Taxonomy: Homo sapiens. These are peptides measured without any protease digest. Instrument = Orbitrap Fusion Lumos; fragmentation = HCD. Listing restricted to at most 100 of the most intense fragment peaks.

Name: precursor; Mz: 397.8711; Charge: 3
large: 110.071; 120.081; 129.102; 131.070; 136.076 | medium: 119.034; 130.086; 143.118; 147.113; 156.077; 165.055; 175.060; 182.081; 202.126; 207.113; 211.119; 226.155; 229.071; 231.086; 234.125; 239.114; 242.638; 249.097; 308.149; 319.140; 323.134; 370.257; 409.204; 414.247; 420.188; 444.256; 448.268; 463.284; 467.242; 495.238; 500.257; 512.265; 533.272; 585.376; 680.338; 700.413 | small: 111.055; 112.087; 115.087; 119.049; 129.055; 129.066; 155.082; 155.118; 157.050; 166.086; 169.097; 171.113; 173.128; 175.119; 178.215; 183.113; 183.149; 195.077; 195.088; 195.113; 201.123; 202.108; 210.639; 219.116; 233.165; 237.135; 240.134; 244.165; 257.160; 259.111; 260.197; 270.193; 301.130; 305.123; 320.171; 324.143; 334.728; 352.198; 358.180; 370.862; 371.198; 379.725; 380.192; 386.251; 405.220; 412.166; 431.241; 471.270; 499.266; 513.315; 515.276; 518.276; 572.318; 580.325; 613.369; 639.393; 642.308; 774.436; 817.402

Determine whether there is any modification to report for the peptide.
Yep: oxidation on M2.

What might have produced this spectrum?
KM[Oxidation]VHFLTHY, near certain

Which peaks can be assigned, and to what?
[(110.07, "imm H"), (120.08, "imm F"), (136.08, "imm Y"), (182.08, "y1"), (259.11, "b2-17"), (301.13, "y2-18"), (319.14, "y2"), (352.20, "internal LTH"), (358.18, "b3-17"), (409.20, "y6(2+)"), (420.19, "y3"), (448.27, "b4-64"), (495.24, "b4-17"), (499.27, "internal HFLT"), (512.27, "b4"), (533.27, "y4"), (642.31, "b5-17"), (680.34, "y5"), (817.40, "y6")]

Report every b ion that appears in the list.
b4.

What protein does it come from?
PAT complex subunit CCDC47 (CCDC47, Q96A33), residues 316 to 324.